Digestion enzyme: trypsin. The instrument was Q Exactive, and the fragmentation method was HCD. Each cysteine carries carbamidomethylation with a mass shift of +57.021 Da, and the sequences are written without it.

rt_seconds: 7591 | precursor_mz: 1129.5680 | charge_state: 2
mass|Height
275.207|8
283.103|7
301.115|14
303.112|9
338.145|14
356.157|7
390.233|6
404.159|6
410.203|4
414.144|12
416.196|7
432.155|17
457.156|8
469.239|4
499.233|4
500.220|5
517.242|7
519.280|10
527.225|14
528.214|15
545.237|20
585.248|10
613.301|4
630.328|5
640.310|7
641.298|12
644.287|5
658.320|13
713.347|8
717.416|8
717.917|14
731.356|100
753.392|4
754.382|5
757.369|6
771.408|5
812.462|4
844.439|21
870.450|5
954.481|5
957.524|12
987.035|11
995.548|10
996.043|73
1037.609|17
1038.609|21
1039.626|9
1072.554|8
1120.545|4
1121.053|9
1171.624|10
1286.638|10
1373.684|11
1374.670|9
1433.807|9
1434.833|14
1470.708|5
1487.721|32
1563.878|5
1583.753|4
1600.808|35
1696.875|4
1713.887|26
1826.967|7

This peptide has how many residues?
20 amino acid residues.

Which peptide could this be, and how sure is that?
1. ENGMIIINSDVDIIPDEDKK 0.99

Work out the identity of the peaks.
y2 at 275.207; b3-H2O at 283.103; b3 at 301.115; int NGM at 303.112; y3 at 390.233; a4 at 404.159; b4-H2O at 414.144; int NGMI at 416.196; b4 at 432.155; int PDED at 457.156; a5 at 517.242; y4 at 519.280; b5-H2O at 527.225; b5-NH3 at 528.214; b5 at 545.237; int PDEDK at 585.248; a6 at 630.328; b6-H2O at 640.310; b6-NH3 at 641.298; b6 at 658.320; y6-H2O at 713.347; y6 at 731.356; b7-H2O at 753.392; b7-NH3 at 754.382; b7 at 771.408; y7 at 844.439; b9-H2O at 954.481; y8 at 957.524; y9 at 1072.554; precursor-H2O++ at 1120.545; precursor-NH3++ at 1121.053; y10 at 1171.624; y11 at 1286.638; y12 at 1373.684; y13-NH3 at 1470.708; y13 at 1487.721; y14 at 1600.808; y15-NH3 at 1696.875; y15 at 1713.887; y16 at 1826.967

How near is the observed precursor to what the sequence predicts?
theoretical_mz=1129.5647; error=+3.0 ppm.

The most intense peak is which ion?
Ion: y6. m/z: 731.356. Corresponds to the last 6 residues (PDEDKK), charge 1+.

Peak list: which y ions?
y2, y3, y4, y6, y7, y8, y9, y10, y11, y12, y13, y14, y15 and y16.

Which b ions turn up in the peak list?
b3, b4, b5, b6 and b7.